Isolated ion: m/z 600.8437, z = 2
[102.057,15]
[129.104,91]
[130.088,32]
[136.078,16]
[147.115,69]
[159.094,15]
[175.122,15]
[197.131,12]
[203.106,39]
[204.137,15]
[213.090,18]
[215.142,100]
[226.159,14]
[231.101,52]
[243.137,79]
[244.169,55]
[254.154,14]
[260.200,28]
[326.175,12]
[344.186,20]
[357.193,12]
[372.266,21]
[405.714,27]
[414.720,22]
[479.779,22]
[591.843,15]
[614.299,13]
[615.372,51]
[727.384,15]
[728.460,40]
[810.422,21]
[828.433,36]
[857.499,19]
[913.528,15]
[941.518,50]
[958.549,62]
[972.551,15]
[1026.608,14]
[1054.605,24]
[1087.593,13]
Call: LETELGWKPK [near certain]
Elemental formula: C56H89N13O16
Intensity explained: 74%
Bond coverage: 8 of 9
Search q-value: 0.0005
Matched peaks: y(1) at 147.12, y(2) at 244.17, y(3) at 372.27, y(5) at 615.37, y(6) at 728.46, y(7) at 857.50, y(8) at 958.55, y(8)++ at 479.78, y(9) at 1087.59, b(2) at 243.14, b(3) at 344.19, y(1)-H2O at 129.10, y(1)-NH3 at 130.09, y(2)-H2O at 226.16, y(8)-NH3 at 941.52, b(3)-H2O at 326.18, a(2) at 215.14, precursor-H2O++ at 591.84, int ET-CO at 203.11, int ET-H2O at 213.09, int ET at 231.10, immonium E at 102.06, immonium W at 159.09

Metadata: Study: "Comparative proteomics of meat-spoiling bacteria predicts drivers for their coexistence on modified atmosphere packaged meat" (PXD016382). Sample details: material: bacterial cells; medium: meat simulation medium; time: exponential growth phase. Digestion was done with trypsin. MS2 spectra: HCD, acquired on Q Exactive HF-X.